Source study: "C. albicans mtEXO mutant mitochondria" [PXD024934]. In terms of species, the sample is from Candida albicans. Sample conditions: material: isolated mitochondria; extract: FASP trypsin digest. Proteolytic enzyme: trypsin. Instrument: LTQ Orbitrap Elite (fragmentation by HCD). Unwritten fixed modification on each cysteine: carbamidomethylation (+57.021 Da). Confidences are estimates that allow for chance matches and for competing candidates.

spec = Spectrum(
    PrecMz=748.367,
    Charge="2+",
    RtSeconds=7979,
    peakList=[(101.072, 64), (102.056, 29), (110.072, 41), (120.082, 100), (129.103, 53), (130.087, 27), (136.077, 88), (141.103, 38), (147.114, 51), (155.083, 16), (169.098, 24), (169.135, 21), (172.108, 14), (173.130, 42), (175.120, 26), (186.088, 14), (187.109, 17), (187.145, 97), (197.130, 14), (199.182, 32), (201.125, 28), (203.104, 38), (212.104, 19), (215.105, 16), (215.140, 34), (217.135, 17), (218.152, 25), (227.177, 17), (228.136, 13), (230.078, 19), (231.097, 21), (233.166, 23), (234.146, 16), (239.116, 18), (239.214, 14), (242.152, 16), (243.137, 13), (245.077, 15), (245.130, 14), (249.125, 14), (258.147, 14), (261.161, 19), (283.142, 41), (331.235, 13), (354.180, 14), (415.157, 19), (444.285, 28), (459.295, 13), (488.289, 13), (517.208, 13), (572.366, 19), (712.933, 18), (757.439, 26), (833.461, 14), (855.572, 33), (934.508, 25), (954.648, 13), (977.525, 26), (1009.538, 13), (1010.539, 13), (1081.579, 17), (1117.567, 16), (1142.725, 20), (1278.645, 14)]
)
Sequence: DGGNAFTTMINNLK
Posterior probability: 0.90
Could also be: none close
Calculated mass: 1494.7137 Da | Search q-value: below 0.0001 | Protein match: Cullin-associated NEDD8-dissociated protein 1 (TIP120, Q5ADW3) | Taxon: Candida albicans | Neutral mass: 1494.719 Da | Order not shown by the fragments: D1-G3, N4-A5, T8-I10, N11-L13
Fragment annotation: 120.082 imm. F, 129.103 y1-H2O, 130.087 y1-NH3, 147.114 y1, 230.078 b3, 415.157 b5, 488.289 y4, 833.461 y7, 934.508 y8, 1081.579 y9
Probable co-eluting peptide: APGQSTVGLLIQLAK (2+, m/z 748.45): 169.098 b2, 218.152 y2, 331.235 y3, 354.180 b4, 459.295 y4, 855.572 y8, 954.648 y9, 1142.725 y11